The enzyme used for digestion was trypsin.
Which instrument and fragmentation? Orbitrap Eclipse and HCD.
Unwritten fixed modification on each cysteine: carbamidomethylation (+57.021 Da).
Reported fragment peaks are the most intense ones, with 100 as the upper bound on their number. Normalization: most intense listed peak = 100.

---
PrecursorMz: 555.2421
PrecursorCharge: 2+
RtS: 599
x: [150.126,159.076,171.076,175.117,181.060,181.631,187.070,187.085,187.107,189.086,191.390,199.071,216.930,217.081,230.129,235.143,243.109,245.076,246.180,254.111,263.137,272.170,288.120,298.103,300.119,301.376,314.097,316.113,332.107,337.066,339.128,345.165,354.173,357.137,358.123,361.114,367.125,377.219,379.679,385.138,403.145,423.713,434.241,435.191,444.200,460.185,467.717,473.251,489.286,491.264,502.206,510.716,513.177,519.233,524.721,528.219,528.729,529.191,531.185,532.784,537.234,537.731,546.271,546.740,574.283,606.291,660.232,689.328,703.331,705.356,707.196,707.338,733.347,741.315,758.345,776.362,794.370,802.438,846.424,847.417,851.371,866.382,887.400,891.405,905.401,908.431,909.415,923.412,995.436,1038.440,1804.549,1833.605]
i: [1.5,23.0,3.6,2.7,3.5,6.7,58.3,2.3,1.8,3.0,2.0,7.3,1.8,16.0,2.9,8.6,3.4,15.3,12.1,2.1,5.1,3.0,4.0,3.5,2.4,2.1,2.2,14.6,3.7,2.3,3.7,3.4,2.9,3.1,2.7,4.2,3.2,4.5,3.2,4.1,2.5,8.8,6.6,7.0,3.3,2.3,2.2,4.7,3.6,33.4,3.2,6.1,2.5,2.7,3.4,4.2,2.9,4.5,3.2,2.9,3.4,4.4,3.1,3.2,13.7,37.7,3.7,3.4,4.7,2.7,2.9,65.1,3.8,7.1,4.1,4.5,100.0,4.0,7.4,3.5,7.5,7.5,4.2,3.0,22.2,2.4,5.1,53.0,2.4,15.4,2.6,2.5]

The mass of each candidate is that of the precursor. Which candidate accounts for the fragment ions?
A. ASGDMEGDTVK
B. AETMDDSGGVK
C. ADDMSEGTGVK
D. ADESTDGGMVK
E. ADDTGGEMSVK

ADESTDGGMVK, listed as D. b and y ions matched: 3 for A, 3 for B, 4 for C, 13 for D and 7 for E.

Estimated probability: 99%
Fragment assignments: 159.076 [a2], 171.076 [int ST-H2O], 187.070 [b2], 189.086 [int ST], 199.071 [int ES-H2O], 217.081 [int ES], 245.076 [int DE], 246.180 [y2], 288.120 [a3], 298.103 [b3-H2O], 314.097 [int DES-H2O], 316.113 [b3], 332.107 [int DES], 345.165 [y7-H2O^2+], 354.173 [y7^2+], 361.114 [int DGGM], 377.219 [y3], 385.138 [b4-H2O], 403.145 [b4], 434.241 [y4], 491.264 [y5], 510.716 [y10-H2O^2+], 606.291 [y6], 689.328 [y7-H2O], 707.338 [y7], 776.362 [y8-H2O], 794.370 [y8], 905.401 [y9-H2O], 923.412 [y9], 1038.440 [y10]